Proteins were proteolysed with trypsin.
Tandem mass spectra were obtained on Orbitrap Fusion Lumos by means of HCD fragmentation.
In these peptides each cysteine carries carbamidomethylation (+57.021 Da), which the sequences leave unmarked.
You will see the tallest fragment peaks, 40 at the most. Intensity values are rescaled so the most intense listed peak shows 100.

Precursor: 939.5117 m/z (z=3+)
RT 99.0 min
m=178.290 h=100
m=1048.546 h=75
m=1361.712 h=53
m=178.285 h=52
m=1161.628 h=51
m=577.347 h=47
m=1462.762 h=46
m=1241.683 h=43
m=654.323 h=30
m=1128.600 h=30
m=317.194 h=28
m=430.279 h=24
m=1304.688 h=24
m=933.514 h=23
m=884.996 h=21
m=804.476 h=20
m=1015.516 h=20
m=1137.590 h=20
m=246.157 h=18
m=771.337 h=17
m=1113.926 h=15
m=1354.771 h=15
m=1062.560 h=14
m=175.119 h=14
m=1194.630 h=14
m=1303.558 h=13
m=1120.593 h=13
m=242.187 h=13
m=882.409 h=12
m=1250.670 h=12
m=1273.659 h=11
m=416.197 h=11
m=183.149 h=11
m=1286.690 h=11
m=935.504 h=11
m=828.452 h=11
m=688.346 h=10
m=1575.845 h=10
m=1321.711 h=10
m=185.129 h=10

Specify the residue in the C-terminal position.
Arginine (R).

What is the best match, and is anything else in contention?
LKDMALEDVLIITGE[+14.0157]LDENLFLAAR
How sure: highly likely
Other candidates: -

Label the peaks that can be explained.
175.12 [y1], 185.13 [int. AL], 242.19 [b2], 246.16 [y2], 317.19 [y3], 430.28 [y4], 577.35 [y5], 804.48 [y7], 828.45 [b15²⁺], 885.00 [b16²⁺], 933.51 [y8], 1015.52 [b9], 1048.55 [y9], 1120.59 [b20²⁺], 1128.60 [b10], 1161.63 [y10], 1241.68 [b11], 1250.67 [b22²⁺], 1304.69 [y11], 1321.71 [b24²⁺], 1354.77 [b12], 1361.71 [y12], 1462.76 [y13], 1575.85 [y14]

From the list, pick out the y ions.
y1, y2, y3, y4, y5, y7, y8, y9, y10, y11, y12, y13 and y14.

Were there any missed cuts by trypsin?
1, namely after K2.

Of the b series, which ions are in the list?
b2, b9, b10, b11, b12, b15, b16, b20, b22 and b24.

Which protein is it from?
Large ribosomal subunit protein uL4 (rplD, P60725), residues 138 to 162.